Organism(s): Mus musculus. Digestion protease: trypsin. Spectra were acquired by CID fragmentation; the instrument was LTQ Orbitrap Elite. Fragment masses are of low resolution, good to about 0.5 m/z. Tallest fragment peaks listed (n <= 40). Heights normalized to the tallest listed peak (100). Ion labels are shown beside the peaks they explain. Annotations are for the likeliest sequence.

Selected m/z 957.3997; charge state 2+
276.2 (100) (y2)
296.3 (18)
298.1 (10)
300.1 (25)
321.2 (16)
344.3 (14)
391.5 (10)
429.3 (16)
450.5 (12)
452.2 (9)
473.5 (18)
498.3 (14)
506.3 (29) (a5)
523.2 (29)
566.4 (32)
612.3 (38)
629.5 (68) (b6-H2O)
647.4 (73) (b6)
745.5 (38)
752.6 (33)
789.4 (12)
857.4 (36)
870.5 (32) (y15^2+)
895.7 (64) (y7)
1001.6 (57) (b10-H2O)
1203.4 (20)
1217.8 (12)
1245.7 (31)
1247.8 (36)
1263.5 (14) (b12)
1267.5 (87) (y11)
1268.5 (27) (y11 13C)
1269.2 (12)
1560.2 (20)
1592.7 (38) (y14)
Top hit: SSM[+15.9949]PDLPGAM[+15.9949]DEPYDTR
Match confidence: very likely
Modified residues: oxidation on M3 and oxidation on M10; Elemental formula: C78H120N20O32S2; Matched intensity: 53%; Bonds covered: 6 of 16; Source protein: Kynurenine--oxoglutarate transaminase 1 (Kyat1, Q8BTY1); Location: 349-365; Measured neutral mass: 1912.785 Da; Order not fixed by the main ion series: P4-L6, P7-M10, D11-E12, P13-D15, T16-R17